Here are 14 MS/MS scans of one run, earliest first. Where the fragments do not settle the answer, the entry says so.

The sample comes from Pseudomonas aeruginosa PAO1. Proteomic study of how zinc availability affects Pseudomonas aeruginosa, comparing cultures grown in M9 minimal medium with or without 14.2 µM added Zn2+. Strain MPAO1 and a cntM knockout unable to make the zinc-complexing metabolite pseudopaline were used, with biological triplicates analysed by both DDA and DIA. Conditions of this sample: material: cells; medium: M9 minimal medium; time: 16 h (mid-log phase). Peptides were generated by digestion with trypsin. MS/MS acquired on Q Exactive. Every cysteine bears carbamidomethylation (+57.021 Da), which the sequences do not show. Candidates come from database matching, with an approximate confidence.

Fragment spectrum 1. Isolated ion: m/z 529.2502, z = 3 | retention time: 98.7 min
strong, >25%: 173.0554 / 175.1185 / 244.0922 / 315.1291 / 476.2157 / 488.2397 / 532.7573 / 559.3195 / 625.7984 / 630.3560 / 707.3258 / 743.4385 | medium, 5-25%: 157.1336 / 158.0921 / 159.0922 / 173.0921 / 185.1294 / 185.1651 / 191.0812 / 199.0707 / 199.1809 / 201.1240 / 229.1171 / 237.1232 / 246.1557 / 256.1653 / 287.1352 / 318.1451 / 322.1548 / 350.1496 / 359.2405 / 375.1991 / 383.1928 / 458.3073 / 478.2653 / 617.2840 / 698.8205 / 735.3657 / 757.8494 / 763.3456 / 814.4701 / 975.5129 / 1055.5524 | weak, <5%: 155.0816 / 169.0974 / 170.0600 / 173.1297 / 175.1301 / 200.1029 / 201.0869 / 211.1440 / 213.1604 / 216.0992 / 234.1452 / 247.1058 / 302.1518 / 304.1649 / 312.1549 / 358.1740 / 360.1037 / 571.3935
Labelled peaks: no ion series assigned
Best hit: unidentified

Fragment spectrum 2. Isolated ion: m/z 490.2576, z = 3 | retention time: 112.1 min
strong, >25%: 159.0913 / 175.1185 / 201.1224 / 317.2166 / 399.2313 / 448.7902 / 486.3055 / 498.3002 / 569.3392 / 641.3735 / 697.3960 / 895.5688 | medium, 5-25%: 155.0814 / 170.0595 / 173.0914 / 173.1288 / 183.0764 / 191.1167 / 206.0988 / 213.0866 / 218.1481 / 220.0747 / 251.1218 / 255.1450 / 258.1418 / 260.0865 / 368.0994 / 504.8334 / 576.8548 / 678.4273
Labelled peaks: no ion series assigned
Best hit: none found

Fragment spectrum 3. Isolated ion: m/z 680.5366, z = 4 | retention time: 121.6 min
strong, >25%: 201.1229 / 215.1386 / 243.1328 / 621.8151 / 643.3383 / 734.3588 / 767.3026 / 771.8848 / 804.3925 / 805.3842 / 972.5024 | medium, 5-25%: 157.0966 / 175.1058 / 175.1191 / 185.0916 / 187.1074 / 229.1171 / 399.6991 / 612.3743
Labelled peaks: no ion series assigned
Best hit: no reliable match

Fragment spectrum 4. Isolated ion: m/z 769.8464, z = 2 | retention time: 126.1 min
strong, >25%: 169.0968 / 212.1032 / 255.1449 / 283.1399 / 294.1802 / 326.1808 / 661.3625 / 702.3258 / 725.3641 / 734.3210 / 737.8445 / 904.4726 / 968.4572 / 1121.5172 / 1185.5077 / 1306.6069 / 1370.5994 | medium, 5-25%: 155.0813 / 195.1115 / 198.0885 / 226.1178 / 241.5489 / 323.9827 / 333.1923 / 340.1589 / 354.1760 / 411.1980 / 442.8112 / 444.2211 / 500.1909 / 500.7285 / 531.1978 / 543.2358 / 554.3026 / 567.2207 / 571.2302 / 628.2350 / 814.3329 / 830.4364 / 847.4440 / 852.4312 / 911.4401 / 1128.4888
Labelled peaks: no ion series assigned
Best hit: no reliable match

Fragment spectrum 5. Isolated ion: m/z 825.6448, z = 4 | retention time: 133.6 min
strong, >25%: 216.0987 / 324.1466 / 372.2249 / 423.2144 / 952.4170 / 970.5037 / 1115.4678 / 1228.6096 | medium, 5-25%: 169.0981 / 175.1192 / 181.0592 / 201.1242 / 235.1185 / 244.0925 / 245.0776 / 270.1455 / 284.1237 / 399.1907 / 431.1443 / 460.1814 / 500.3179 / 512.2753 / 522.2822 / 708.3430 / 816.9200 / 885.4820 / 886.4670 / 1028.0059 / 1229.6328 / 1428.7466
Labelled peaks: no ion series assigned
Best hit: no peptide assigned
Some peaks fit a peptide that may have been co-isolated: WHVVADEDYQDPATEITVEDVQEQKPGAK/4 at m/z 825.14, with 324.15 -> b2, 372.22 -> y4, 423.21 -> b3, 500.32 -> y5, 522.28 -> b4, 708.34 -> b6, 885.48 -> y8, 952.42 -> b8, 1228.61 -> y11

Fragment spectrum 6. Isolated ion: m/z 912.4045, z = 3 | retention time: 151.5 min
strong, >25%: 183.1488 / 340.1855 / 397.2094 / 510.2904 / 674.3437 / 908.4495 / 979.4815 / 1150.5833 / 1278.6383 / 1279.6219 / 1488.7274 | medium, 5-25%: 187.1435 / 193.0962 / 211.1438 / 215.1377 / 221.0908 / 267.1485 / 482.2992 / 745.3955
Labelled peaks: no ion series assigned
Best hit: no reliable match

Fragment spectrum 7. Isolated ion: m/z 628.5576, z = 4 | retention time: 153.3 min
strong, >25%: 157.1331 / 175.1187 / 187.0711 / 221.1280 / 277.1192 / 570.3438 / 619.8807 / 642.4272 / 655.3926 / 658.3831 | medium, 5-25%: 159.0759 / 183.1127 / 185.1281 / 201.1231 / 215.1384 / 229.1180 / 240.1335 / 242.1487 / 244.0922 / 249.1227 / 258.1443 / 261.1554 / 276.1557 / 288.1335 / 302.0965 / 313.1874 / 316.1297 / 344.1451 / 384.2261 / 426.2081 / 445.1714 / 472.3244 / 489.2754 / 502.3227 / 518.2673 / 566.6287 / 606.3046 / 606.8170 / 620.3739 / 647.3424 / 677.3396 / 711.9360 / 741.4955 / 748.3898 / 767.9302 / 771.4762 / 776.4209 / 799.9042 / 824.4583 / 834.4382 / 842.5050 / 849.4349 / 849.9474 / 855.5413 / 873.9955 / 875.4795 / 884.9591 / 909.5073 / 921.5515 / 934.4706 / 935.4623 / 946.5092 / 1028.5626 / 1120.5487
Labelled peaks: no ion series assigned
Best hit: no confident match

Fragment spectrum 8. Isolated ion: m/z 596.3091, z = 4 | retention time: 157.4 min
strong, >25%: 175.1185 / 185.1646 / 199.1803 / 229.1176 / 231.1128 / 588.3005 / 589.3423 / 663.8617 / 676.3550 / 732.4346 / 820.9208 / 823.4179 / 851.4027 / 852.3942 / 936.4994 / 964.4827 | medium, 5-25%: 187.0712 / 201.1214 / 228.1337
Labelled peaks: no ion series assigned
Best hit: unknown

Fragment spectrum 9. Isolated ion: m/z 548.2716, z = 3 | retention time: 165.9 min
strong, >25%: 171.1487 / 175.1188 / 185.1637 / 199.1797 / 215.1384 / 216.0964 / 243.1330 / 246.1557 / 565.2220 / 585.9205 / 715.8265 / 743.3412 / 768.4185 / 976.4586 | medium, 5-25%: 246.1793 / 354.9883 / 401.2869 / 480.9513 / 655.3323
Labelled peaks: no ion series assigned
Best hit: unknown

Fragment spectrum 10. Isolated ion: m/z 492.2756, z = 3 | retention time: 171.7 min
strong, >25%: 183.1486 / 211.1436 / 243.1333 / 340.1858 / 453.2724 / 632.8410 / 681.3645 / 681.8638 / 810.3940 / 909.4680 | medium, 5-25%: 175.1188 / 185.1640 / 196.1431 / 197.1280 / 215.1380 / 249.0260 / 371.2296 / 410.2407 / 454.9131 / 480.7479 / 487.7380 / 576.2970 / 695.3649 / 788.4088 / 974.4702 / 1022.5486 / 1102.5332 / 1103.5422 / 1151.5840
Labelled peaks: no ion series assigned
Best hit: no confident match

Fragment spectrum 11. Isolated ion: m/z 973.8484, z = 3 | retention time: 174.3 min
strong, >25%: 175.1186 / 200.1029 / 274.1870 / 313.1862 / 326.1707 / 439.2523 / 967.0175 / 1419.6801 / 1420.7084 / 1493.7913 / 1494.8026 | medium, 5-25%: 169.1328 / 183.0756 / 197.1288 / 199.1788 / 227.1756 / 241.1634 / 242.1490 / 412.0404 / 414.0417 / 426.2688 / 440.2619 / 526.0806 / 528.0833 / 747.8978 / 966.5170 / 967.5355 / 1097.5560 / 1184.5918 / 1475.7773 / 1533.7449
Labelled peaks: no ion series assigned
Best hit: none found

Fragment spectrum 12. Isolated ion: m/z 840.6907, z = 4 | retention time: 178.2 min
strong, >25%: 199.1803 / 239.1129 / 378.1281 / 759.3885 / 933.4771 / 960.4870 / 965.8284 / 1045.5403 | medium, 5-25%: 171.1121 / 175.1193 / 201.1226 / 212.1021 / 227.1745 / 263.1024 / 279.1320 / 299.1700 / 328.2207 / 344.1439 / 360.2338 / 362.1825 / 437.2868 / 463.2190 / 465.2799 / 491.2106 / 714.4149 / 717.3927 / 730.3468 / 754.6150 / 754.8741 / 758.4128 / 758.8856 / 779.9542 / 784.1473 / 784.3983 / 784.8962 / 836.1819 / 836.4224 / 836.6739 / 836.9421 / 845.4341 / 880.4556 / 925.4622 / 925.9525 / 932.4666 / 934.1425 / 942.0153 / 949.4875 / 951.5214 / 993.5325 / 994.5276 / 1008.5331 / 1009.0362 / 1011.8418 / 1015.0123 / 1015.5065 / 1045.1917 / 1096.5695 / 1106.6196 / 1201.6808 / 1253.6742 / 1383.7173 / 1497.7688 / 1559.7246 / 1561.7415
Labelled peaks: no ion series assigned
Best hit: no peptide assigned

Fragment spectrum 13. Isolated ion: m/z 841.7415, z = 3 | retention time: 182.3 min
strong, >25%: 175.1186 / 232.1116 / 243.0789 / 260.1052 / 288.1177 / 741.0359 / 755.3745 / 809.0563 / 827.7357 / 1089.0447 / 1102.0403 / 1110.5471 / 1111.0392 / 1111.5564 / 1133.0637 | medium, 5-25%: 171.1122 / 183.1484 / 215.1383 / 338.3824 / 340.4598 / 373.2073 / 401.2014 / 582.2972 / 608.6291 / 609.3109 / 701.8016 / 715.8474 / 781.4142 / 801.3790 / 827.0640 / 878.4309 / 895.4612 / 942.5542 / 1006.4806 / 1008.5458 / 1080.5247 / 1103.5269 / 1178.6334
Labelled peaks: no ion series assigned
Best hit: none found

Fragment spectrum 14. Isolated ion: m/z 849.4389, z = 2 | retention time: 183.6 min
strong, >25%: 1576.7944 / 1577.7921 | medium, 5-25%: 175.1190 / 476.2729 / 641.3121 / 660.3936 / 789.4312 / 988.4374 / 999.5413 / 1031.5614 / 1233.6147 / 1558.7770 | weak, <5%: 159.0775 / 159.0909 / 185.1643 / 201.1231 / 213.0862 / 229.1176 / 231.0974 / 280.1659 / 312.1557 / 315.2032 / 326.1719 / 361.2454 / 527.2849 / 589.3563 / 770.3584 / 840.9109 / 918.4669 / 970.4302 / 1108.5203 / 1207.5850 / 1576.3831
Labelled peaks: no ion series assigned
Best hit: unknown